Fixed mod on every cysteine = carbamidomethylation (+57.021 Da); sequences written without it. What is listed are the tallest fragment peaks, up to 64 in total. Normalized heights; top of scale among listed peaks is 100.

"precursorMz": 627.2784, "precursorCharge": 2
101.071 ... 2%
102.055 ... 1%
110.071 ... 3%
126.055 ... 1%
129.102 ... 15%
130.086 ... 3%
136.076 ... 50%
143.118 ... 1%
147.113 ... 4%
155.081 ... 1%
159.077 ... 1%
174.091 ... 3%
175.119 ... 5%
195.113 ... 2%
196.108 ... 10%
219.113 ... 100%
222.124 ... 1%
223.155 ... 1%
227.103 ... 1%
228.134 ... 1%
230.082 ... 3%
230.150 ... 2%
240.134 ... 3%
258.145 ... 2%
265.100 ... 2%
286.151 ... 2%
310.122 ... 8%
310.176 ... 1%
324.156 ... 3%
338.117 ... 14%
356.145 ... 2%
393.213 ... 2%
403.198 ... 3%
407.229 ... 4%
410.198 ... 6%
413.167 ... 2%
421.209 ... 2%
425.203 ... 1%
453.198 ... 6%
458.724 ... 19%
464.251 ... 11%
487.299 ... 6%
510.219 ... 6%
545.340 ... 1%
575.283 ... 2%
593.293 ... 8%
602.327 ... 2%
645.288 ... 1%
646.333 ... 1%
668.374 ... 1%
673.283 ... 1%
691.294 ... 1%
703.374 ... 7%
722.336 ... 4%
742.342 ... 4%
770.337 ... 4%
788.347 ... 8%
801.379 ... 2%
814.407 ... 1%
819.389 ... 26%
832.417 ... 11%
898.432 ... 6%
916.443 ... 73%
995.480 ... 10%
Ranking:
#1 [+43.0058]-YMPPEEGPYK: 99%
Mods: carbamylation on the N-terminus
Calculated monoisotopic mass: 1252.5434 Da
Mass error: -0.9 ppm
Share of listed intensity explained: 57%
Bonds covered: 8 of 9
Precursor neutral mass: 1252.542 Da
Order taken from the database: Y1-M2
Ions assigned: 147.113: y1+, 310.176: y2+, 407.229: y3+, 464.251: y4+, 593.293: y5+, 722.336: y6+, 819.389: y7+, 410.198: y7++, 916.443: y8+, 458.724: y8++, 338.117: b2+, 129.102: y1-H2O+, 130.086: y1-NH3+, 575.283: y5-H2O+, 801.379: y7-H2O+, 898.432: y8-H2O+, 310.122: a2+, 155.081: int(GP), 195.113: int(PP), 227.103: int(PE), 324.156: int(PPE), 356.145: int(PEE), 413.167: int(PEEG), 453.198: int(PPEE), 510.219: int(PPEEG), 673.283: int(PEEGPY), 102.055: Imm-E, 136.076: Imm-Y

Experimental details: Sample: Homo sapiens. Recorded for this sample: clinical group: histologically normal; time: adult; material: heart; extract: SDS-PAGE gel protein fractionation; method: gel fractionation, LTQ Orbitrap Velos; fraction: 02. Proteolysis: trypsin. Fragmentation technique: HCD.